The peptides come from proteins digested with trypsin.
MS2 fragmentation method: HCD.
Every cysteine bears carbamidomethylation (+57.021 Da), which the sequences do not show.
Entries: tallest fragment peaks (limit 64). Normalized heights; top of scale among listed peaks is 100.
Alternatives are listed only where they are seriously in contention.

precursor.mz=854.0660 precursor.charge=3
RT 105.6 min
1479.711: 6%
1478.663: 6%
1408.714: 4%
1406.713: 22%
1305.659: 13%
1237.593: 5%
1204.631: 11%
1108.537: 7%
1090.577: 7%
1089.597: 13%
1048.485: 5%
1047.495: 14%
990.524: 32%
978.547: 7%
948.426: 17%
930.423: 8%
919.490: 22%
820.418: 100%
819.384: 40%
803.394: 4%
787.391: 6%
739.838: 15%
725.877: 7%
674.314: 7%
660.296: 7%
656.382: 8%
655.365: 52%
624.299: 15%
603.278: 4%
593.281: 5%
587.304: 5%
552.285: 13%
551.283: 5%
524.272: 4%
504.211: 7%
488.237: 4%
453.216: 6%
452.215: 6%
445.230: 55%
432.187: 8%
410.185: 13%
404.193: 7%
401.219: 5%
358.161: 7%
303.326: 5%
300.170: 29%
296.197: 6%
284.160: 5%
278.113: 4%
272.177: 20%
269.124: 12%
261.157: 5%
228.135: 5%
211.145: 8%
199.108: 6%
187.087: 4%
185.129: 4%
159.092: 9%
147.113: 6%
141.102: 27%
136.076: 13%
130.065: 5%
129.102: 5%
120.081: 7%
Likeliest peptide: STVSNEFGFIPGNYVEPENGSTSK (prob. 0.90)
Mods: none
Elemental formula: C112H166N28O41
Calculated monoisotopic mass: 2559.1765 Da
Intensity explained: 18%
Cleavages seen: 6 of 23
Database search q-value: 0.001
Matched peaks: imm(F) 120.081 | y1-H2O 129.102 | imm(Y) 136.076 | y1 147.113 | y3-H2O++ 159.092 | y6 593.281 | y14++ 739.838 | y8 819.384 | y9-H2O 930.423 | y9 948.426 | y10 1047.495 | y14 1478.663